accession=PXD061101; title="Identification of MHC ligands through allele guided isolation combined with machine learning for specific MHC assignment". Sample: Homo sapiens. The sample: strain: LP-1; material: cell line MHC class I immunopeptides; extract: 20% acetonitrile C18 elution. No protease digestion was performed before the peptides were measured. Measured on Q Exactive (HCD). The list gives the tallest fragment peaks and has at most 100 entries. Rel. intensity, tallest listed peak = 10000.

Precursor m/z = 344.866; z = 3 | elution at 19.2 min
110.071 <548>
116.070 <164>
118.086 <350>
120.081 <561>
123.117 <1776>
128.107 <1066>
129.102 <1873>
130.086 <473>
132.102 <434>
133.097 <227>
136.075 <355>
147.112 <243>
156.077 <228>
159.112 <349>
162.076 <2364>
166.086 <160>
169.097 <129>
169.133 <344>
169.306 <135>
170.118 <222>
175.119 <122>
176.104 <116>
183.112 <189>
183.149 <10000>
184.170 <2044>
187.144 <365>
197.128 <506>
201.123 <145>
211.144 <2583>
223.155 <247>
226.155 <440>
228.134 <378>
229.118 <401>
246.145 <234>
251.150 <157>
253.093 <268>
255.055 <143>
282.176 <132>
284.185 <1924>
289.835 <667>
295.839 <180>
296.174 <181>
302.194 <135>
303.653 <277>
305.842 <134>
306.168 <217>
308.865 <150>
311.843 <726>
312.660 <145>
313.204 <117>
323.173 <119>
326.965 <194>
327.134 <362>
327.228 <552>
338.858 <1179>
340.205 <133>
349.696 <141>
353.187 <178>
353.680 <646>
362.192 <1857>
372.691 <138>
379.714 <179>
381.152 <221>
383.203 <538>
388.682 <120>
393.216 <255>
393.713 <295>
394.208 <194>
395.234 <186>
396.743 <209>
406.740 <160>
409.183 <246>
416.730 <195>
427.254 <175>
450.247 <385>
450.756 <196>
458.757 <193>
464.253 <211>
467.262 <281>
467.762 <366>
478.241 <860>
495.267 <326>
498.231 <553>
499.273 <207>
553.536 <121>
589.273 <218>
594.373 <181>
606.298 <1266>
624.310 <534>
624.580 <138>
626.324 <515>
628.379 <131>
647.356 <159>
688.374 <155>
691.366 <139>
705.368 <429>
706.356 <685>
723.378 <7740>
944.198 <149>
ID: VPIPKDHQV
Confidence: 0.99
Modified residues: none | Molecular formula: C47H77N13O13 | Monoisotopic mass: 1031.5764 Da | Cleavages seen: 8 of 8 | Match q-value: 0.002 | Taxon: Homo sapiens | Neutral mass: 1031.576 Da
Matched peaks: imm H at 110.071 | y1 at 118.086 | a2 at 169.133 | b2 at 197.128 | y2-H2O at 228.134 | y2-NH3 at 229.118 | y2 at 246.145 | y8^3+ at 311.843 | y6-H2O^2+ at 353.187 | y6-NH3^2+ at 353.680 | y6^2+ at 362.192 | int DHQ at 381.152 | y3 at 383.203 | y8^2+ at 467.262 | int PKDH at 478.241 | y4 at 498.231 | int PKDHQ at 606.298 | y5 at 626.324 | int PIPKDH at 688.374 | y6-H2O at 705.368 | y6-NH3 at 706.356 | y6 at 723.378